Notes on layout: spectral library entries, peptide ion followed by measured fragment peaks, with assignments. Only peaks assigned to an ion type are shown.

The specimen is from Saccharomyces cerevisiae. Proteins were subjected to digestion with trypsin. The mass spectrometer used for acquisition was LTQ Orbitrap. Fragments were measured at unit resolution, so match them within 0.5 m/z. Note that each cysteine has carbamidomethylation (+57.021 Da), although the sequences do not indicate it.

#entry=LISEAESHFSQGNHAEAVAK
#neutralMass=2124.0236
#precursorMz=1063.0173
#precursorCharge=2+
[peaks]
(588.42 6%) y6
(725.55 8%) y7
(769.52 7%) b14 2+
(797.64 6%) y15-H2O 2+
(805.00 9%) b15 2+
(833.19 9%) y16-H2O 2+
(841.82 18%) y16 2+
(849.57 11%) b8-H2O
(867.67 16%) b8
(869.47 30%) b16 2+
(896.56 31%) y9
(905.02 69%) b17 2+
(906.39 6%) y17 2+
(949.98 22%) y18 2+
(954.52 100%) b18 2+
(990.00 80%) b19 2+
(996.58 10%) b9-H2O
(1007.47 12%) y10-NH3
(1014.55 32%) b9
(1101.57 9%) b10
(1111.59 41%) y11
(1211.70 9%) b11-H2O
(1229.62 17%) b11
(1240.69 5%) y12-H2O
(1258.62 37%) y12
(1286.64 8%) b12
(1395.91 12%) y13
(1400.52 16%) b13
(1464.59 7%) y14-H2O
(1482.71 36%) y14
(1537.65 10%) b14
(1608.89 14%) b15
(1737.94 20%) b16
(1809.01 9%) b17
How sure: very high